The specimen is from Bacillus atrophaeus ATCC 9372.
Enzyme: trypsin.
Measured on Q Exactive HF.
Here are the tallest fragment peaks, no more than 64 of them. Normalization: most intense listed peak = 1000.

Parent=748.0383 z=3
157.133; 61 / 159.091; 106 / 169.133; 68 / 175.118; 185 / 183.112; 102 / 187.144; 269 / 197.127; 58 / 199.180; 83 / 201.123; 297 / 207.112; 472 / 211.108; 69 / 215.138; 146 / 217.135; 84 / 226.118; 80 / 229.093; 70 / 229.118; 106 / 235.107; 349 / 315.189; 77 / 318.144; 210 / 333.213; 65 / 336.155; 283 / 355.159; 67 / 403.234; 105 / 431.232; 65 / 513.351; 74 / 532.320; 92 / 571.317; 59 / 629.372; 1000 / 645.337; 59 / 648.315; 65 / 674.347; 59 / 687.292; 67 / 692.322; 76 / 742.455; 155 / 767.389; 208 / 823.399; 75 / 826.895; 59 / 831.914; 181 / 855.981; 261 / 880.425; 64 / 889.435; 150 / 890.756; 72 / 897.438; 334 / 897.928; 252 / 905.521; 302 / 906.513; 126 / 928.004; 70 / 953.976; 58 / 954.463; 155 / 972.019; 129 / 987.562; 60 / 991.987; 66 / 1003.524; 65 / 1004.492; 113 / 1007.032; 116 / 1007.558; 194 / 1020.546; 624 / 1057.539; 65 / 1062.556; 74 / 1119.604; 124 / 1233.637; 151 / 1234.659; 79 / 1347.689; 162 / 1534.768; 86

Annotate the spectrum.
175.118 [y1], 532.320 [y4], 629.372 [y5], 315.189 [y5²⁺], 742.455 [y6], 905.521 [y7], 1020.546 [y8], 1119.604 [y9], 1347.689 [y11], 674.347 [y11²⁺], 767.389 [y12²⁺], 831.914 [y13²⁺], 897.438 [y14²⁺], 953.976 [y15²⁺], 1004.492 [y16²⁺], 235.107 [b2], 336.155 [b3], 1003.524 [y8-NH3], 823.399 [y13-NH3²⁺], 318.144 [b3-H2O], 431.232 [b4-H2O], 207.112 [a2], 187.144 [internal TL-CO], 197.127 [internal TL-H2O], 215.138 [internal TL], 226.118 [internal PQ], 229.093 [internal NN], 159.091 [imm W]

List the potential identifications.
YATLMEWNNVDYLPQTKR [0.99]

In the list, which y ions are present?
y1, y4, y5, y6, y7, y8, y9, y11, y12, y13, y14, y15 and y16.

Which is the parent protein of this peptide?
Amidohydrolase (BATR1942_02220, A0ABN3Z6H7), residues 203 to 220.

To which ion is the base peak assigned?
The annotation at m/z 629.372 is y5, which stands for the last 5 residues (PQTKR), charge 1+.